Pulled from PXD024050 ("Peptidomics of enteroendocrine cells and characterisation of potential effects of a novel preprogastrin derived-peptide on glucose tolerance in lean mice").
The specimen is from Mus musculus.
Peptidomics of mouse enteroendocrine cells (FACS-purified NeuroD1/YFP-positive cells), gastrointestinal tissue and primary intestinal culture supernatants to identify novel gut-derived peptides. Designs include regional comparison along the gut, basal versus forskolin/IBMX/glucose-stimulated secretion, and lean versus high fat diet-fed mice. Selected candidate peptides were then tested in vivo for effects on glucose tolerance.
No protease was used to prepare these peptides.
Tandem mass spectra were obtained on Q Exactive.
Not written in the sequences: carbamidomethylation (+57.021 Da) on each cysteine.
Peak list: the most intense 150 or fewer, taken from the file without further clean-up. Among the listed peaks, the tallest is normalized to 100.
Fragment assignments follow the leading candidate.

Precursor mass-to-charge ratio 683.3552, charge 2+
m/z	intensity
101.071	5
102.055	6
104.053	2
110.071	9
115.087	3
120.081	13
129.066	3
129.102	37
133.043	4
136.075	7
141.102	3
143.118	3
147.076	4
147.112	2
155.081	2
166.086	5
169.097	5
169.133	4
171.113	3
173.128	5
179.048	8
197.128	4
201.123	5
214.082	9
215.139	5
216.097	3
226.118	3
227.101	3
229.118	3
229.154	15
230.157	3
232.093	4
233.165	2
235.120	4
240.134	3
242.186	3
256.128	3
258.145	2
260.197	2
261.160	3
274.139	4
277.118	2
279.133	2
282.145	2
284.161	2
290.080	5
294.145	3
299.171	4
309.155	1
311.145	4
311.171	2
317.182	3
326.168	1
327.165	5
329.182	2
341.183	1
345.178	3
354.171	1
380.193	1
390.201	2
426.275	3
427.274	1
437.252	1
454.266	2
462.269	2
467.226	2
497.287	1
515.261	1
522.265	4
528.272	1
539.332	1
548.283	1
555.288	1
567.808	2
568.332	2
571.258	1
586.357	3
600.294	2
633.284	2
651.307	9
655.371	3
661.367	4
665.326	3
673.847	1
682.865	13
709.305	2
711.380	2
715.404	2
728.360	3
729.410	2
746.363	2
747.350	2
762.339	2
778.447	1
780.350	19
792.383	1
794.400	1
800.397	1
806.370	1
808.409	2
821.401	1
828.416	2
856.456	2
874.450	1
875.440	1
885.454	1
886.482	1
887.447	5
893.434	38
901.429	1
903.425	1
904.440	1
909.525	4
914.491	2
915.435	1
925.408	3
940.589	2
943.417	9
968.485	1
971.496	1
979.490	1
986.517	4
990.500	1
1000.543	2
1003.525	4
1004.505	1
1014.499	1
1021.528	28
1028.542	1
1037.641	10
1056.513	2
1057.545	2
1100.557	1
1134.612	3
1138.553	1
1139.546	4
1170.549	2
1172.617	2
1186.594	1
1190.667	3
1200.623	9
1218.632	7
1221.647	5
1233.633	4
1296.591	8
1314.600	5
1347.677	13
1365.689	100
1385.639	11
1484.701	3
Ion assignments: y1 +F (166.086); y4 +RAE (522.265); y5 +E (651.307); y6 +E (780.350); y7 +I (893.434); y8 +K (1021.528); y9 +L (1134.612); y9++ (567.808); y10 +S (1221.647); b3 +GSS (232.093); b4 +L (345.178); b6 +KI (586.357); b7 +E (715.404); b9 +ER (1000.543); b11 +AE (1200.623); y2-H2O (277.118); y6-H2O (762.339); y8-H2O (1003.525); y8-NH3 (1004.505); b3-H2O (214.082); b4-H2O (327.165); a4 (317.182); a11 (1172.617); precursor (1365.689); int(IEER) (528.272); Imm-E (102.055); Imm-F (120.081)
Best match: GSSLKIEERAEF
Chance of being right: 99%
Modifications: none | Chemical formula: C59H96N16O21 | Backbone bonds with an ion: 9 of 11 | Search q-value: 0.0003 | Precursor neutral mass: 1364.696 Da | Residues the ladder does not order: G1-S2, A10-E11